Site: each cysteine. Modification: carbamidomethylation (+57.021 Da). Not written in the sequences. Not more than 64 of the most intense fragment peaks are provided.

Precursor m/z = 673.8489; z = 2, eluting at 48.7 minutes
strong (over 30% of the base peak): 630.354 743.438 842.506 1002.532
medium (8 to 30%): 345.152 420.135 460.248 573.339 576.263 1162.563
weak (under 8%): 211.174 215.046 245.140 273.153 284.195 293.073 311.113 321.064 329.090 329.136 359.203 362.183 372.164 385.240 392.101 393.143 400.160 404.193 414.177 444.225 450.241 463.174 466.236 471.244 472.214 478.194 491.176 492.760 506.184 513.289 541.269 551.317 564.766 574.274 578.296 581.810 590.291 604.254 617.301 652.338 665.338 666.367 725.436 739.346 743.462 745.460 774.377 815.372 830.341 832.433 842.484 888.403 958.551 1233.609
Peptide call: IACCVIGITSPR
Probability correct: 99%
PTMs: only the fixed ones
Mass error: -1.0 ppm
Bond coverage: 9 of 11
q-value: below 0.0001
Observed mass: 1345.683 Da
Residues the ladder does not order: S10-R12
Fragment assignments: IGI internal = 284.195 | b3 = 345.152 | y3 = 359.203 | IGIT internal = 385.240 | ACC internal = 392.101 | CCV internal = 420.135 | y4 = 460.248 | y9-18^2 = 492.760 | y5 = 573.339 | a5 = 576.263 | b5 = 604.254 | y11^2 = 617.301 | y6 = 630.354 | parent-17^2 = 665.338 | y7-18 = 725.436 | y7 = 743.438 | y8 = 842.506 | y9 = 1002.532 | y10 = 1162.563 | y11 = 1233.609

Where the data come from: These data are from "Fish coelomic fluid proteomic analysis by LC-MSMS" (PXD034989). Digestion: trypsin. Mass spectrometer: timsTOF Pro.